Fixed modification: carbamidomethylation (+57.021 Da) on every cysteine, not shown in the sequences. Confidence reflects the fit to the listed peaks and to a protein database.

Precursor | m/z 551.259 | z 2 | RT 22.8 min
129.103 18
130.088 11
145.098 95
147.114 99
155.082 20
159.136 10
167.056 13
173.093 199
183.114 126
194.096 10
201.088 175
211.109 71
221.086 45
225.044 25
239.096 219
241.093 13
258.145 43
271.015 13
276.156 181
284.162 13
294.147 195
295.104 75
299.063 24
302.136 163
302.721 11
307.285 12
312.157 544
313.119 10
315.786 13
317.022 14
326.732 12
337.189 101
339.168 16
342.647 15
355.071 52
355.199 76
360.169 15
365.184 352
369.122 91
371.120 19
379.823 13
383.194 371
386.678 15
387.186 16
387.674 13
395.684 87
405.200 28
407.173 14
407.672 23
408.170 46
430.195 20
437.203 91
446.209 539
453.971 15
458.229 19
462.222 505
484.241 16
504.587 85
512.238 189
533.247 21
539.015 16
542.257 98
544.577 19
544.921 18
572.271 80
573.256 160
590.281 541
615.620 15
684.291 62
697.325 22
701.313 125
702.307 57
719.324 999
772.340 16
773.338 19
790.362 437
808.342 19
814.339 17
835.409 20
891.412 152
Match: [-17.0265]-QVTAEQGEEK
Confidence: firm
Theoretical neutral mass: 1100.4986 Da
Share of listed intensity explained: 84%
Bond coverage: 8 of 9
Organism: Homo sapiens
Residues the ladder does not order: Q1-V2
Annotation:
y(1)-H2O 129.103
y(1)-NH3 130.088
TA-CO internal 145.098
y(1) 147.114
TA-H2O internal 155.082
TA internal 173.093
a(2) 183.114
AE internal 201.088
b(2) 211.109
y(2)-H2O 258.145
y(2) 276.156
a(3) 284.162
b(3)-H2O 294.147
TAE internal 302.136
b(3) 312.157
a(4) 355.199
y(6)++ 360.169
b(4)-H2O 365.184
b(4) 383.194
y(7)-H2O++ 386.678
y(3)-H2O 387.186
y(7)++ 395.684
y(3) 405.200
TAEQ internal 430.195
y(8)-H2O++ 437.203
y(8)++ 446.209
y(4) 462.222
a(5) 484.241
b(5) 512.238
p-H2O++ 542.257
y(5)-H2O 572.271
y(5)-NH3 573.256
y(5) 590.281
b(7) 697.325
y(6)-H2O 701.313
y(6) 719.324
y(7)-NH3 773.338
y(7) 790.362
y(8) 891.412

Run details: Sample: Homo sapiens. Enzyme: trypsin. Ions fragmented via HCD.